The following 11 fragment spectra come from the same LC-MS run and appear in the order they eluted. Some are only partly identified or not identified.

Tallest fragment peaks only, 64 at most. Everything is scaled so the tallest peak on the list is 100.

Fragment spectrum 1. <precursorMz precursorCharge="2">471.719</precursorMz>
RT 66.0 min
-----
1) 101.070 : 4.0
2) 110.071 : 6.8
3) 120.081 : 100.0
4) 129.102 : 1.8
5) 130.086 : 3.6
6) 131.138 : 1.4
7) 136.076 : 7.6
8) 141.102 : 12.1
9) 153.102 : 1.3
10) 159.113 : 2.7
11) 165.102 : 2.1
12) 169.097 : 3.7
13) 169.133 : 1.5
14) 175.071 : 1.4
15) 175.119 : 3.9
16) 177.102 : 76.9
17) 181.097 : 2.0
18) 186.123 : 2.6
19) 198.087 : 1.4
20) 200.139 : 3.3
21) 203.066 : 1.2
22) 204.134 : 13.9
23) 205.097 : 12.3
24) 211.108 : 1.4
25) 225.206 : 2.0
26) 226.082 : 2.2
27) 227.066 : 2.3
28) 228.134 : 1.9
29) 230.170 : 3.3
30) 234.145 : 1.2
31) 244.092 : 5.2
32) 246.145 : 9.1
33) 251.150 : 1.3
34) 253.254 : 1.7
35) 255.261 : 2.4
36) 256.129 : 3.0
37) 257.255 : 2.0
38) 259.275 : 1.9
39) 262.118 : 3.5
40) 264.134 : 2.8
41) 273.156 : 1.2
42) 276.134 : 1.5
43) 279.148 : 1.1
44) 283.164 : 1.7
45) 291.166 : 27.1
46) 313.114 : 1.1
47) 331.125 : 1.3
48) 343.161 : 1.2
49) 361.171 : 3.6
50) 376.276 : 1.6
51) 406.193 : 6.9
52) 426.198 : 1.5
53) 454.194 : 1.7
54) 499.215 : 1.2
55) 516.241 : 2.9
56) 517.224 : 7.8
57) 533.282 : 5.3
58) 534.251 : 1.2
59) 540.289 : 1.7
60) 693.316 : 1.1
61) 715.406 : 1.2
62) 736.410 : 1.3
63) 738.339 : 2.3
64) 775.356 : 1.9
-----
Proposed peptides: {"GFGFQDSK(+57.02)": "65%"}
Marked peaks: 101.070 -> immonium Q; 120.081 -> immonium F; 175.071 -> DS-CO internal; 177.102 -> a2; 186.123 -> y1-H2O; 203.066 -> DS internal; 204.134 -> y1; 205.097 -> b2; 244.092 -> QD internal; 262.118 -> b3; 273.156 -> y2-H2O; 276.134 -> FQ internal; 291.166 -> y2; 313.114 -> QDS-H2O internal; 331.125 -> QDS internal; 406.193 -> y3; 516.241 -> y4-H2O; 517.224 -> y4-NH3; 534.251 -> y4; 738.339 -> y6

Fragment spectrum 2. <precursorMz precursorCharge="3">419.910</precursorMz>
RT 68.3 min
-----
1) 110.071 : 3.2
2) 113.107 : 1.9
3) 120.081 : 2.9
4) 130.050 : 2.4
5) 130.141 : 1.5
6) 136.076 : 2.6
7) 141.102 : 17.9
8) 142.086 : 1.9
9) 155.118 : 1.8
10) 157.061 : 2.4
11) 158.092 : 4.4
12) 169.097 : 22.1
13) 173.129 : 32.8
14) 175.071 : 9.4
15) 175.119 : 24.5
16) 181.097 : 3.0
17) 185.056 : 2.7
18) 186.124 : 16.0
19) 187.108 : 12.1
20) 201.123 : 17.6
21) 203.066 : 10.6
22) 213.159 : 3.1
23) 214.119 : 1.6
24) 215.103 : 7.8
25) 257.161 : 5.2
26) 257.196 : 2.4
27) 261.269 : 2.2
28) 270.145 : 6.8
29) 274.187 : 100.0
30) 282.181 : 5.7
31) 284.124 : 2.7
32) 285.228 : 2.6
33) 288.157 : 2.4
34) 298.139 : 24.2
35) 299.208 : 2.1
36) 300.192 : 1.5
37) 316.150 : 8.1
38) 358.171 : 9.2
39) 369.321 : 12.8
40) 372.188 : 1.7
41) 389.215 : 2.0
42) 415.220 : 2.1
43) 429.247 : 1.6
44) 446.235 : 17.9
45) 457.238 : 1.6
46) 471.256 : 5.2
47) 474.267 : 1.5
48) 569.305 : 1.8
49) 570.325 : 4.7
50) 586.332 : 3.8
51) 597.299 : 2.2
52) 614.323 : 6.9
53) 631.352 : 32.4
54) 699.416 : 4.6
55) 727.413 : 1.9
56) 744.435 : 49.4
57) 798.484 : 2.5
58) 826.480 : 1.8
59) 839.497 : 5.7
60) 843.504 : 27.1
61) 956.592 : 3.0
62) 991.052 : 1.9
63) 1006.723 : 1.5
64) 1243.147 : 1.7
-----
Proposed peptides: {"VDSLVIK(+57.02)GDVR": "75%"}
Marked peaks: 158.092 -> y1-NH3; 173.129 -> SL-CO internal; 175.071 -> DS-CO internal; 175.119 -> y1; 185.056 -> DS-H2O internal; 187.108 -> a2; 201.123 -> SL internal; 203.066 -> DS internal; 213.159 -> LV internal; 215.103 -> b2; 257.161 -> y2-NH3; 274.187 -> y2; 282.181 -> SLV-H2O internal; 284.124 -> b3-H2O; 298.139 -> DSL-H2O internal; 299.208 -> IK(+57.02) internal; 300.192 -> SLV internal; 316.150 -> DSL internal; 358.171 -> K(+57.02)GD internal; 372.188 -> y3-NH3; 389.215 -> y3; 415.220 -> b4; 446.235 -> y4; 457.238 -> K(+57.02)GDV internal; 471.256 -> IK(+57.02)GD internal; 614.323 -> y5-NH3; 631.352 -> y5; 727.413 -> y6-NH3; 744.435 -> y6; 826.480 -> y7-NH3; 843.504 -> y7; 956.592 -> y8

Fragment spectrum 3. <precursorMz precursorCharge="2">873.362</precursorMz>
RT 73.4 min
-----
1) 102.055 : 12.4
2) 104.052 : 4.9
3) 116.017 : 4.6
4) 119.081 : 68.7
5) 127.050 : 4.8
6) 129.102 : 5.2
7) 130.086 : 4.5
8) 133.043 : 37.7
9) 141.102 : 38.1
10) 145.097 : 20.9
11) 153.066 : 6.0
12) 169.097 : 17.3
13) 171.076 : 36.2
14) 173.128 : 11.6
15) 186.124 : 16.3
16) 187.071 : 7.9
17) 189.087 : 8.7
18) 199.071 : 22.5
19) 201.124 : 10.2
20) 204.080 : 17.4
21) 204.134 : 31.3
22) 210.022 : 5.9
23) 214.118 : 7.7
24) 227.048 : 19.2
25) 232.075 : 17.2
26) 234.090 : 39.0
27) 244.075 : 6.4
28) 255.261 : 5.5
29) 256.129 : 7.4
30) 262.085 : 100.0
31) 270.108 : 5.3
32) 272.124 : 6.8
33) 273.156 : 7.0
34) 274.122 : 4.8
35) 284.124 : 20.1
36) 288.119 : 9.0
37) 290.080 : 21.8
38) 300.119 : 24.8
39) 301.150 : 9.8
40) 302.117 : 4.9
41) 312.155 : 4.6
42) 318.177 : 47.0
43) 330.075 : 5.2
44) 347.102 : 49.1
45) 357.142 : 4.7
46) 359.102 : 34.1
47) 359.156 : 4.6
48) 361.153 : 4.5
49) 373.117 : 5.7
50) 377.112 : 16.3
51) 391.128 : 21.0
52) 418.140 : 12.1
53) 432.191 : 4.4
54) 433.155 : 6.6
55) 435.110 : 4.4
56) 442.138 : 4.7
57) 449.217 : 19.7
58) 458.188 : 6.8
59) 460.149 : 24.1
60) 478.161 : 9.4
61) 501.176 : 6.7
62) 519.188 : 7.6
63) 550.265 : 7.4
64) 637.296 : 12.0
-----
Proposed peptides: not identified

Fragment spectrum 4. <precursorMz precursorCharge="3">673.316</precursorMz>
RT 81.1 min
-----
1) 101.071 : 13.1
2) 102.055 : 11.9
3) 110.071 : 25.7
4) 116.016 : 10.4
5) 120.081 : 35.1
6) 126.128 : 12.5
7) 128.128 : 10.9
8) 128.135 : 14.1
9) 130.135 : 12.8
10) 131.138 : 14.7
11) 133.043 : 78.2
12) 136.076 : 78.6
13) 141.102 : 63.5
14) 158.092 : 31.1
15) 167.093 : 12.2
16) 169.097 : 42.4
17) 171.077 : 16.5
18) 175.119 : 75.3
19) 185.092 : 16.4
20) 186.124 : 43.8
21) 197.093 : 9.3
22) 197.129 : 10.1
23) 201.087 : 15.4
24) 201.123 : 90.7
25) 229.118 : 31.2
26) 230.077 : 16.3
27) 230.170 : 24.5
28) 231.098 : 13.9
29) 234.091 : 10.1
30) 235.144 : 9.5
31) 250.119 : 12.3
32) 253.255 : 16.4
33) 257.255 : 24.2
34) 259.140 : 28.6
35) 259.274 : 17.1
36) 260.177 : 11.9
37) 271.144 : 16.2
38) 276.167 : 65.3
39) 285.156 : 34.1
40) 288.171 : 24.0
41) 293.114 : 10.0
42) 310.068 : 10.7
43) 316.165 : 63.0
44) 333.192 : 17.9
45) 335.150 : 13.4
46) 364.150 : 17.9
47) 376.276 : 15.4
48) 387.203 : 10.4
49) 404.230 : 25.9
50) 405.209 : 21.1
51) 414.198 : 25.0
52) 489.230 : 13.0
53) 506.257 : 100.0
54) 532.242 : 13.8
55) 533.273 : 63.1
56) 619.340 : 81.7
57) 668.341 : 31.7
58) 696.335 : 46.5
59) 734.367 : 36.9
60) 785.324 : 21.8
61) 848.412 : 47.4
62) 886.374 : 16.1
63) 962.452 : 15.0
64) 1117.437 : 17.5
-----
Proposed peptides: {"(+57.02)-FKAEYVC(+57.02)TNNDITETR": "70%"}
Marked peaks: 102.055 -> immonium E; 120.081 -> immonium F; 133.043 -> immonium C(cam); 136.076 -> immonium Y; 158.092 -> y1-NH3; 175.119 -> y1; 201.087 -> AE internal; 201.123 -> DI-CO internal; 229.118 -> DI internal; 230.077 -> ND internal; 231.098 -> TE internal; 259.140 -> y2-NH3; 276.167 -> y2; 293.114 -> EY internal; 316.165 -> b2-NH3; 333.192 -> b2; 364.150 -> AEY internal; 387.203 -> b3-NH3; 404.230 -> b3; 405.209 -> y3; 489.230 -> y4-NH3; 506.257 -> y4; 533.273 -> b4; 619.340 -> y5; 668.341 -> a5; 696.335 -> b5; 734.367 -> y6; 848.412 -> y7; 962.452 -> y8

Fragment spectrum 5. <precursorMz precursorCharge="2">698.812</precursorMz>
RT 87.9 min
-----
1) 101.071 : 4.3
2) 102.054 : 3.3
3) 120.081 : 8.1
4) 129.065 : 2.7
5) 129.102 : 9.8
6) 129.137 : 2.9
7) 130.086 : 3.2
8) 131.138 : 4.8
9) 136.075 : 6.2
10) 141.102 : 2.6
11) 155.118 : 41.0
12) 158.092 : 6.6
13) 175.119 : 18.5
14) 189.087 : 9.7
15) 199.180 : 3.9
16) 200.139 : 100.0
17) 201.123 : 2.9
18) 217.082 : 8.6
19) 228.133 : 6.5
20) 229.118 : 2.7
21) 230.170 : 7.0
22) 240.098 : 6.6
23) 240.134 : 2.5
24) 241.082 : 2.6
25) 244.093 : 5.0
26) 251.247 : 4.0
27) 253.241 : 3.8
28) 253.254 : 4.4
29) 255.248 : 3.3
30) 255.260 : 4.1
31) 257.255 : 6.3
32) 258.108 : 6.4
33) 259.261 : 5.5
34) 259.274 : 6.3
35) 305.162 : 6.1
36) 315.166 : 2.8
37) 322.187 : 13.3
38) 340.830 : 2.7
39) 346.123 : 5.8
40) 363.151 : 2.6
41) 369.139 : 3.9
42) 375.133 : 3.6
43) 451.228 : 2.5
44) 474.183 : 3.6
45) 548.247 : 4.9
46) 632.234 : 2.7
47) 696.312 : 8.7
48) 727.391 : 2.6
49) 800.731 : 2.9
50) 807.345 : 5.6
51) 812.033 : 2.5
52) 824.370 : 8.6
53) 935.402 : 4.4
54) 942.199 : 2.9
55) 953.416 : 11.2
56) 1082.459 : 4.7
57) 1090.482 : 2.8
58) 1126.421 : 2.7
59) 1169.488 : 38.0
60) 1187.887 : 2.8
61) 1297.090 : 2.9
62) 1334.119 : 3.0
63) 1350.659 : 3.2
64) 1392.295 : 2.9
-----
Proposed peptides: {"(+57.02)-GISEEQMNEFR": "70%"}
Marked peaks: 101.071 -> immonium Q; 102.054 -> immonium E; 120.081 -> immonium F; 158.092 -> y1-NH3; 175.119 -> y1; 189.087 -> SE-CO internal; 200.139 -> a2; 201.123 -> IS internal; 217.082 -> SE internal; 228.133 -> b2; 240.098 -> EQ-H2O internal; 244.093 -> NE internal; 258.108 -> EQ internal; 305.162 -> y2-NH3; 315.166 -> b3; 322.187 -> y2; 346.123 -> SEE internal; 375.133 -> MNE internal; 451.228 -> y3; 474.183 -> SEEQ internal; 548.247 -> y4-NH3; 696.312 -> y5; 807.345 -> y6-NH3; 824.370 -> y6; 935.402 -> y7-H2O; 953.416 -> y7; 1082.459 -> y8; 1169.488 -> y9

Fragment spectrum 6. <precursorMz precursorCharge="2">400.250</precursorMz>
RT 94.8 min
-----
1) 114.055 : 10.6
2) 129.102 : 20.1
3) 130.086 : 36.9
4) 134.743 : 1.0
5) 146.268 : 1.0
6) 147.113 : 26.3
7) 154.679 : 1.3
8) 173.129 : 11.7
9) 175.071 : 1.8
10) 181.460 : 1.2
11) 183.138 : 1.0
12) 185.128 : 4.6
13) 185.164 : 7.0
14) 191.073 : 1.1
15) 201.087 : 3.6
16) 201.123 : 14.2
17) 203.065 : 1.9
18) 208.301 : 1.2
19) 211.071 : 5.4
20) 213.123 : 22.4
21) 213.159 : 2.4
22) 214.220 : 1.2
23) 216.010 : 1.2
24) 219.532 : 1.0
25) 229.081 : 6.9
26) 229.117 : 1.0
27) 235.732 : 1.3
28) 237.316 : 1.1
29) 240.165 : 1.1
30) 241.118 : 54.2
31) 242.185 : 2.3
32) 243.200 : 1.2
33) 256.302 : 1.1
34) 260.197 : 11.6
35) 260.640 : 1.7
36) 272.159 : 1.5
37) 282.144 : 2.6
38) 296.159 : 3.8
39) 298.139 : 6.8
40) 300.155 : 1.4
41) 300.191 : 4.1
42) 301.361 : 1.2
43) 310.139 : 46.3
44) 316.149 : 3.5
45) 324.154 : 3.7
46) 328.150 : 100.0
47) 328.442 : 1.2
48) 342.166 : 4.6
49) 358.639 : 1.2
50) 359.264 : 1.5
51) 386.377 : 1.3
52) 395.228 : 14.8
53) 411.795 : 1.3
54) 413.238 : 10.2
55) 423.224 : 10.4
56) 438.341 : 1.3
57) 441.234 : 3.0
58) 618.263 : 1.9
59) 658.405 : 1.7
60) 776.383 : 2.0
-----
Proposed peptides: {"(+26.02)-VDSLVIK": "90%"}
Modified residues: an acetaldehyde adduct on the N-terminus
Order not shown by the fragments: V1-D2
Marked peaks: 129.102 -> y1-H2O; 130.086 -> y1-NH3; 147.113 -> y1; 173.129 -> SL-CO internal; 175.071 -> DS-CO internal; 185.164 -> LV-CO internal; 201.123 -> SL internal; 203.065 -> DS internal; 213.123 -> a2; 213.159 -> LV internal; 241.118 -> b2; 242.185 -> y2-H2O; 260.197 -> y2; 298.139 -> DSL-H2O internal; 300.155 -> a3; 300.191 -> SLV internal; 310.139 -> b3-H2O; 316.149 -> DSL internal; 328.150 -> b3; 359.264 -> y3; 413.238 -> a4; 423.224 -> b4-H2O; 441.234 -> b4

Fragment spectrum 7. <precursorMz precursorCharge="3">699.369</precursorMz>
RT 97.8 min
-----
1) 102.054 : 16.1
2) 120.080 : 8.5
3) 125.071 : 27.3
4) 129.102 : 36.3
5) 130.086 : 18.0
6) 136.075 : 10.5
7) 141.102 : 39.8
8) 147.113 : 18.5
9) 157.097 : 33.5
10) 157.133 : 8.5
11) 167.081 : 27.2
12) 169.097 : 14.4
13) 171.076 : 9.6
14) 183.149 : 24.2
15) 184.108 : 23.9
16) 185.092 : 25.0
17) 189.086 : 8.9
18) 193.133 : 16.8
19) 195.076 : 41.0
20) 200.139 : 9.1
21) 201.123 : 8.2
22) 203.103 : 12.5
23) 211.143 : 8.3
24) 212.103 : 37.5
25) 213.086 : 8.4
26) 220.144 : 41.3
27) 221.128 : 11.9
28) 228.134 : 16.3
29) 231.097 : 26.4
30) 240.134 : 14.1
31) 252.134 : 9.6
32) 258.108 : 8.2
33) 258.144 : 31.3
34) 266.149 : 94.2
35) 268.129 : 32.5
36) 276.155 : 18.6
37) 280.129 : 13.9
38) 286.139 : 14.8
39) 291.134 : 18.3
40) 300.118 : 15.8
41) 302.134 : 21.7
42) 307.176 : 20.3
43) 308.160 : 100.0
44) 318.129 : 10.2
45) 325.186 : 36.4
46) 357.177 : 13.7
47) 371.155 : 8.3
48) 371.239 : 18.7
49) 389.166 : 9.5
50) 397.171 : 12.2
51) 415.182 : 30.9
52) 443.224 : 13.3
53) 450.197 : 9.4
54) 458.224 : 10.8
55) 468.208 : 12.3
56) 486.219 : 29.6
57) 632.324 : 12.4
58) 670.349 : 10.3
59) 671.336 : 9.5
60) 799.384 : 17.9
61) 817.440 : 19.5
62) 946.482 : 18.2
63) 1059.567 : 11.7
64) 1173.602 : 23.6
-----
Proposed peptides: {"NPLPSTEAINLEK(+57.02)QEVEK": "60%", "NPLPSTEAINLEKQE(+57.02)VEK": "10%"}
The peaks do not settle the modification site.
Marked peaks under the best match: 102.054 -> immonium E; 129.102 -> y1-H2O; 130.086 -> y1-NH3; 147.113 -> y1; 184.108 -> a2; 195.076 -> b2-NH3; 212.103 -> b2; 258.144 -> y2-H2O; 268.129 -> PST-H2O internal; 276.155 -> y2; 286.139 -> PST internal; 300.118 -> STE-H2O internal; 302.134 -> TEA internal; 307.176 -> b3-H2O; 308.160 -> b3-NH3; 318.129 -> STE internal; 325.186 -> b3; 357.177 -> NLE internal; 389.166 -> STEA internal; 415.182 -> PSTE internal; 443.224 -> EK(+57.02)Q internal; 486.219 -> QEVE internal; 632.324 -> y5; 817.440 -> y6; 946.482 -> y7; 1059.567 -> y8; 1173.602 -> y9

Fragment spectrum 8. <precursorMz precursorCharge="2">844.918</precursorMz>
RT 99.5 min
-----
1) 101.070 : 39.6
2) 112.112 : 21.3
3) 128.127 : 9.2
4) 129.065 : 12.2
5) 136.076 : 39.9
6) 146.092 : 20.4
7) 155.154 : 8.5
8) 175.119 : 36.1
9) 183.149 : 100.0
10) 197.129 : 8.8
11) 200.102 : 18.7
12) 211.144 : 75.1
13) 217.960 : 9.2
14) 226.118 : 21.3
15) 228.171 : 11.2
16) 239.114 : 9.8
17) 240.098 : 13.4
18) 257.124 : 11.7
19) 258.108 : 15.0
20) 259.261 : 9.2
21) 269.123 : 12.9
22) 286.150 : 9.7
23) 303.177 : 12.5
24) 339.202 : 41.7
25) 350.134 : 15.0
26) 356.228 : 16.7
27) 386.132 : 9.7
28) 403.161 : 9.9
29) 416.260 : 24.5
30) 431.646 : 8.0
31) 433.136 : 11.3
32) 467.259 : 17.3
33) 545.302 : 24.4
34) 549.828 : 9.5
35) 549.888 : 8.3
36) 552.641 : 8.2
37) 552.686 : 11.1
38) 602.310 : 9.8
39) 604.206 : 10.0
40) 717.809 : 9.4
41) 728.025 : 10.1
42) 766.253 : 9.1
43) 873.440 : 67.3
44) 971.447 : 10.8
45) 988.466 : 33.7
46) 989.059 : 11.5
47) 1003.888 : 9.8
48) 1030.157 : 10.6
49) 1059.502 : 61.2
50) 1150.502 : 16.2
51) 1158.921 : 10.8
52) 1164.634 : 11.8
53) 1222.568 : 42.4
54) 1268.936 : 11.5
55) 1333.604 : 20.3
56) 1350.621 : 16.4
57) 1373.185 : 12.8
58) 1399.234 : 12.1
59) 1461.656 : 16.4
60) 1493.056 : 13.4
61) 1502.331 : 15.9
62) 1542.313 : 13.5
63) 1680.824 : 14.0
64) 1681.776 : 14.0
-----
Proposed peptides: {"(+26.02)-LAQQYADAQEEIQR": "90%"}
Modified residues: an acetaldehyde adduct on the N-terminus
Order not shown by the fragments: L1-A2, A8-E10
Marked peaks: 101.070 -> immonium Q; 112.112 -> a1; 136.076 -> immonium Y; 175.119 -> y1; 183.149 -> a2; 200.102 -> AQ internal; 211.144 -> b2; 240.098 -> QE-H2O internal; 257.124 -> QQ internal; 258.108 -> QE internal; 286.150 -> y2-NH3; 303.177 -> y2; 339.202 -> b3; 350.134 -> YAD internal; 416.260 -> y3; 467.259 -> b4; 545.302 -> y4; 873.440 -> y7; 971.447 -> y8-NH3; 988.466 -> y8; 1059.502 -> y9; 1222.568 -> y10; 1333.604 -> y11-NH3; 1350.621 -> y11; 1461.656 -> y12-NH3

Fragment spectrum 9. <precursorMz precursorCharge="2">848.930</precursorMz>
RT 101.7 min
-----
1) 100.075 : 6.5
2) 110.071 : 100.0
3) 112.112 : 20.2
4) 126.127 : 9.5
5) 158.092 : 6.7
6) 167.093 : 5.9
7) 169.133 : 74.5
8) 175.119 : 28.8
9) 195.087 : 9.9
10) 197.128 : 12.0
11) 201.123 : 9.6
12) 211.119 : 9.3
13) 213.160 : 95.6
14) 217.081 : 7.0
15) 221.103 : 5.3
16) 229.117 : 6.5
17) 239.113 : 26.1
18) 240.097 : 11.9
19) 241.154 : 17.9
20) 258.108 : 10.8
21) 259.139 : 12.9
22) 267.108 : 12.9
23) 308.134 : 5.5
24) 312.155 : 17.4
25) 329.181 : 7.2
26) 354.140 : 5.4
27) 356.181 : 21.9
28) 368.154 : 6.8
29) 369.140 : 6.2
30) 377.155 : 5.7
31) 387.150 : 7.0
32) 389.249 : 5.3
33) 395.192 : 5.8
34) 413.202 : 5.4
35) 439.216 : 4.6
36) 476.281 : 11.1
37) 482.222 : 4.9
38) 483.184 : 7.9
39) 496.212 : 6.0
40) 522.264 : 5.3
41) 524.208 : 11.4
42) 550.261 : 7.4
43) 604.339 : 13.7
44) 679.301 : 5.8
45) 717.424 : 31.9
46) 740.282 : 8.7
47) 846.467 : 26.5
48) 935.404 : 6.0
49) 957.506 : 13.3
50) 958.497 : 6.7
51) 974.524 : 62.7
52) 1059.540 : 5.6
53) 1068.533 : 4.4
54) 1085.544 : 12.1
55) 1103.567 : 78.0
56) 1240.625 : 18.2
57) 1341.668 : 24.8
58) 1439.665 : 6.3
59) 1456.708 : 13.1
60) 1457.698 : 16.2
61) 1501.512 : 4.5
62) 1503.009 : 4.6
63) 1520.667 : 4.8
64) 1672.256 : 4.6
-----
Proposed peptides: {"(+26.02)-TIDTHEQEIQSLTR": "85%"}
Modified residues: an acetaldehyde adduct on the N-terminus
Protein match: Tropomyosin (MGAL_10B038529, A0A8B6F9E9)
Residues: 44-57
Order not shown by the fragments: T1-I2, L12-T13
Marked peaks: 100.075 -> a1; 110.071 -> immonium H; 158.092 -> y1-NH3; 175.119 -> y1; 201.123 -> SL internal; 211.119 -> TH-CO internal; 213.160 -> a2; 217.081 -> DT internal; 221.103 -> TH-H2O internal; 229.117 -> ID internal; 239.113 -> TH internal; 240.097 -> EQ-H2O internal; 241.154 -> b2; 258.108 -> EQ internal; 259.139 -> y2-NH3; 267.108 -> HE internal; 329.181 -> IQS internal; 354.140 -> DTH internal; 356.181 -> b3; 368.154 -> THE internal; 369.140 -> EQE-H2O internal; 387.150 -> EQE internal; 389.249 -> y3; 439.216 -> b4-H2O; 476.281 -> y4; 483.184 -> DTHE internal; 496.212 -> THEQ internal; 524.208 -> HEQE internal; 604.339 -> y5; 717.424 -> y6; 846.467 -> y7; 957.506 -> y8-NH3; 974.524 -> y8; 1103.567 -> y9; 1240.625 -> y10; 1341.668 -> y11; 1439.665 -> y12-NH3; 1456.708 -> y12

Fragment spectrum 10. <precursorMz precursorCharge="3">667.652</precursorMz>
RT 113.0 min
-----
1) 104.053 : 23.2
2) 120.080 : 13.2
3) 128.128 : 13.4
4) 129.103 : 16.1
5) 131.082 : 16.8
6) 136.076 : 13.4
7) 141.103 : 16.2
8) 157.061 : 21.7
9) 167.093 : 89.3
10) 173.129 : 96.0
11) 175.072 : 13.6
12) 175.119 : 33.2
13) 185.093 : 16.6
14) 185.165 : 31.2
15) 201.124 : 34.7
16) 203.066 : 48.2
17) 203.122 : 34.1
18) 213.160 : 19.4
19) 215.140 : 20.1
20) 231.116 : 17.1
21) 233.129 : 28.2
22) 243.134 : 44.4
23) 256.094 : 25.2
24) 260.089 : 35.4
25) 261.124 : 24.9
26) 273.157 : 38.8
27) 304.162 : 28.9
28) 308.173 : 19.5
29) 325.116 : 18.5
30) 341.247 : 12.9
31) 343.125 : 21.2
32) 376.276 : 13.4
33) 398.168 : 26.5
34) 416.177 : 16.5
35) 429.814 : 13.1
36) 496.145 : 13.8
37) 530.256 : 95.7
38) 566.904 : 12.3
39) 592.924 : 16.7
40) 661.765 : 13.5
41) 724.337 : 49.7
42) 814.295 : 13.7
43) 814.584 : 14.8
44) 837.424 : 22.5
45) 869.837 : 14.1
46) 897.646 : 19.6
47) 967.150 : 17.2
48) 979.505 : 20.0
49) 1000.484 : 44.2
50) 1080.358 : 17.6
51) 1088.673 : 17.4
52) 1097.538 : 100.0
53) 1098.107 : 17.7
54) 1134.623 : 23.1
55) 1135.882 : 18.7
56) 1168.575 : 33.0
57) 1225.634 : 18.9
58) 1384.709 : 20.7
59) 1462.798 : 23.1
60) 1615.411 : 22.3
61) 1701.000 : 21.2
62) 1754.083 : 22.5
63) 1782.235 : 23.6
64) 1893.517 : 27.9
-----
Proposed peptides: {"SDGTMVLEAPYLH(+57.02)PEER": "75%"}
Marked peaks: 104.053 -> immonium M; 136.076 -> immonium Y; 175.072 -> a2; 175.119 -> y1; 203.066 -> b2; 260.089 -> b3; 304.162 -> y2; 343.125 -> b4-H2O; 416.177 -> y3-NH3; 530.256 -> y4; 724.337 -> y5; 837.424 -> y6; 1000.484 -> y7; 1097.538 -> y8; 1168.575 -> y9

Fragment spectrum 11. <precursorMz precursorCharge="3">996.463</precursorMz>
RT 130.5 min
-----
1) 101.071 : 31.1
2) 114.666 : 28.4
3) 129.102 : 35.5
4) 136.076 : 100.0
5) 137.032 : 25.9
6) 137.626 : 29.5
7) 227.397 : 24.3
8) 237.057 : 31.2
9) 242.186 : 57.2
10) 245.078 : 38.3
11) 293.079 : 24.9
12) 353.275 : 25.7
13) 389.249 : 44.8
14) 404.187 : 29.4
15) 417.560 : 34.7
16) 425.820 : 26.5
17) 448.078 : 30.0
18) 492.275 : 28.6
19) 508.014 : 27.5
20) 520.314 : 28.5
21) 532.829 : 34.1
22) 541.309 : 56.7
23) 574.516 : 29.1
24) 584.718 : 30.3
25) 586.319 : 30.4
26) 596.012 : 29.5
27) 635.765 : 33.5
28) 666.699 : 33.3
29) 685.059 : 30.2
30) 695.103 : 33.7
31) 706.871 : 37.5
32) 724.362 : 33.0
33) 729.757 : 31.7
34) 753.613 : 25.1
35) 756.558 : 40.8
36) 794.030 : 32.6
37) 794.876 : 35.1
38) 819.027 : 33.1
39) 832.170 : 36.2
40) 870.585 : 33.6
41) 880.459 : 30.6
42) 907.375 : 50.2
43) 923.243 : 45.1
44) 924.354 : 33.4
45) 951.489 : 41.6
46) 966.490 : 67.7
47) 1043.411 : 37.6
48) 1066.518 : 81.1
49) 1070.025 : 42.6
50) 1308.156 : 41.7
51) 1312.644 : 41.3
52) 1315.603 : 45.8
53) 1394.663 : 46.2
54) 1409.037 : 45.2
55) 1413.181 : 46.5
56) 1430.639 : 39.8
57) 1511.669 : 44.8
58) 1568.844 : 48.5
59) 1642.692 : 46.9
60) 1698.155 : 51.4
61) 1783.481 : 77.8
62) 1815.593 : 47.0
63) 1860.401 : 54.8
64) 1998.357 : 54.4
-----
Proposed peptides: {"(+57.02)-VIRDPNQADAGAEYDAYDEIYGDTIR": "15%", "VIRD(+57.02)PNQADAGAEYDAYDEIYGDTIR": "15%"}
The peaks do not settle the modification site.
Marked peaks under the best match: 101.071 -> immonium Q; 129.102 -> a1; 136.076 -> immonium Y; 242.186 -> a2; 389.249 -> y3; 541.309 -> b4; 724.362 -> y6; 880.459 -> b7; 951.489 -> b8; 966.490 -> y8; 1066.518 -> b9; 1315.603 -> y11; 1394.663 -> b13; 1430.639 -> y12

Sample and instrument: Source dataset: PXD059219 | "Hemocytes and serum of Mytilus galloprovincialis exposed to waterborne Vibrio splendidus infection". The sample under study is from Mytilus galloprovincialis. Conditions of this sample: run type: fraction series; material: hemocytes; tmt mix: 5 control and 5 Vibrio splendidus infected pools; fraction: high pH fraction 1. The protein sample was treated with trypsin for digestion. The spectra were recorded on LTQ Orbitrap Elite.